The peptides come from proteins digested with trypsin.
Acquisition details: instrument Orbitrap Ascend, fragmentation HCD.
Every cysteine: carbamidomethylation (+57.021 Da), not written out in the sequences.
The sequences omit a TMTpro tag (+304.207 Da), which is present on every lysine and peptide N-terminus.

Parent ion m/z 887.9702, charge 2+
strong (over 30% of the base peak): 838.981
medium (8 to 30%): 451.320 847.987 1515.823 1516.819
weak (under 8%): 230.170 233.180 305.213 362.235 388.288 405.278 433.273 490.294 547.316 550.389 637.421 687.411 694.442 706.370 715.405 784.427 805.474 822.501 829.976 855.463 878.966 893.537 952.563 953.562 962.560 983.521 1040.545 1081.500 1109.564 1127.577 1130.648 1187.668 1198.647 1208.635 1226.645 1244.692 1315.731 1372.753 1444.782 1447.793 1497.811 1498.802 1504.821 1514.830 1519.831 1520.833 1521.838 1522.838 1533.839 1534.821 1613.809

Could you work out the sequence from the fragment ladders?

Precursor (2+) at m/z 887.9702: neutral mass 1773.926 Da.

Reading the y ions from the C-terminus, with water plus a proton (19.018) as the start:
y1 451.320: +432.302 = K(+304.21)
y2 550.389: +99.069 = V
y3 637.421: +87.032 = S
y4 694.442: +57.021 = G
y5 822.501: +128.059 = Q
y6 893.537: +71.036 = A
The whole peptide (MH+) lies 881.40 above the last y ion, matching an open gap

b series | from N-terminus | start H+ (1.007):
b1 362.235: +361.228 = G with the terminal +304.21
b2 433.273: +71.038 = A
b3 490.294: +57.021 = G
b4 547.316: +57.022 = G
b6 715.405: +168.089 = a gap (could be A + P, in either order)
b(n) 1081.500: +366.095 = an open gap

Between the cleavages of b 715.405 and y 893.537, by the precursor mass: 167.00 = S(+79.97)

That gives GAGG[gap 168.089]S[Phospho]AQGSVK; these steps do not settle the rest.

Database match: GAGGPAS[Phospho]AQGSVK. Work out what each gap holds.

PA weighs 168.090, for the gap of 168.089.
Whole peptide: calculated 1773.927 Da, measured 1773.926.

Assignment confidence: confident, 99%
Explained peaks:
838.981	precursor-H3PO4(2+)
451.320	y1
694.442	y4
784.427	b7-H3PO4
547.316	b4
433.273	b2
1244.692	y11-H3PO4
1130.648	y9-H3PO4
983.521	b9-H3PO4
893.537	y6
1226.645	b12-H3PO4
715.405	b6
855.463	b8-H3PO4
362.235	b1
490.294	b3
962.560	y7-H3PO4
878.966	precursor-H2O(2+)
550.389	y2
1187.668	y10-H3PO4
822.501	y5
305.213	intact tag
1127.577	b11-H3PO4
637.421	y3
405.278	a2
1315.731	y12-H3PO4
1040.545	b10-H3PO4
805.474	y5-NH3
1081.500	b9
687.411	a6